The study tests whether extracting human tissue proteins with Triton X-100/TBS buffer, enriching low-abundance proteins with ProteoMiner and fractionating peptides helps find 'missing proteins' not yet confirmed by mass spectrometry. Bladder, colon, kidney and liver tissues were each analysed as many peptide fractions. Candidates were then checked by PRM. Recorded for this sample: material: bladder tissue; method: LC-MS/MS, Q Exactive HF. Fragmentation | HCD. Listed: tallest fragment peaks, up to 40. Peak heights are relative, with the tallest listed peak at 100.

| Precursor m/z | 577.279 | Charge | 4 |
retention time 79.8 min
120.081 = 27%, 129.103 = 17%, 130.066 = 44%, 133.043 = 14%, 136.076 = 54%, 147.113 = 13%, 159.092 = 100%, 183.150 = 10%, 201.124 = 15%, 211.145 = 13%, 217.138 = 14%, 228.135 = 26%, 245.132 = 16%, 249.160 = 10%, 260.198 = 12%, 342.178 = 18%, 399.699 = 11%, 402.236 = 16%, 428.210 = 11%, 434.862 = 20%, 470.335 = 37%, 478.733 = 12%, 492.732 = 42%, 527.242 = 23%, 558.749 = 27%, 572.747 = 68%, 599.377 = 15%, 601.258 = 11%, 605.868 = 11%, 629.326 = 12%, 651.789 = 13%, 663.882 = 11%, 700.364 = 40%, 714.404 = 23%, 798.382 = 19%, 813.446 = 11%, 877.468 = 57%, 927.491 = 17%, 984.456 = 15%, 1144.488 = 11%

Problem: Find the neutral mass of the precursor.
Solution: 2305.087 Da, where the mass equals 4 times (m/z − 1.00728).

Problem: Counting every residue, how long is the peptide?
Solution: The peptide is 18 residues long.

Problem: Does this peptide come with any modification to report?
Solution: Yes: carbamidomethylation on C9.

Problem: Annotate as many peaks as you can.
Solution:
147.113,y1
260.198,y2
470.335,y4
599.377,y5
714.404,y6
877.468,y7
399.699,b6²⁺
428.210,b7²⁺
984.456,b8
492.732,b8²⁺
1144.488,b9
572.747,b9²⁺
129.103,y1-H2O
183.150,int(PL-CO)
211.145,int(PL)
120.081,imm F
133.043,imm C(cam)
136.076,imm Y
159.092,imm W

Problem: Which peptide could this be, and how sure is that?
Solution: RLFHEDGEC[Carbamidomethyl]WVYDEPLLK
Posterior probability: 0.99

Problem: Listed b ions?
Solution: b6, b7, b8 and b9.

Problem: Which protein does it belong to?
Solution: Oxysterol-binding protein-related protein 9 (OSBPL9, Q96SU4), residues 712 to 729.

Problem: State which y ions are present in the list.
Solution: y1, y2, y4, y5, y6 and y7.